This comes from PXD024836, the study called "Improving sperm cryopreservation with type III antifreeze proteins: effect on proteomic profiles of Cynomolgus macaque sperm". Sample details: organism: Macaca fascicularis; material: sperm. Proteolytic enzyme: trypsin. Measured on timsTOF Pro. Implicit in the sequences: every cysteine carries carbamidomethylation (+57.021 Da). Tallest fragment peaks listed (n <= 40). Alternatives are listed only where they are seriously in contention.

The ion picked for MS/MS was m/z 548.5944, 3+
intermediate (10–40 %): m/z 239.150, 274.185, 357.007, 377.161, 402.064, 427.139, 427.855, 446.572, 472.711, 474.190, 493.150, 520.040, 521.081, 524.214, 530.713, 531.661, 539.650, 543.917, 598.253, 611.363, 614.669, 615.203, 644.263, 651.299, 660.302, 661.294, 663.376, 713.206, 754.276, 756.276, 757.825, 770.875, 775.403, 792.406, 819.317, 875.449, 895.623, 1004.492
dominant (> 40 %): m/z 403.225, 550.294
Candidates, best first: {"NLPHCETEIFEVR": 0.90}
Elemental formula: C71H110N20O23S | Calculated monoisotopic mass: 1642.7773 Da | Precursor error: -9.7 ppm | Intensity explained: 35% | Backbone bonds with an ion: 6 of 12 | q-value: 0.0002 | Stretches of unproven order: N1-P3, H4-T7, V12-R13
Annotation: y4 550.294, y3 403.225, y5 663.376, y10-H2O^2 651.299, y10^2 660.302, y8-H2O 1004.492, y6 792.406, internal PHCETE 754.276, y2 274.185, y6-NH3 775.403, y7-H2O 875.449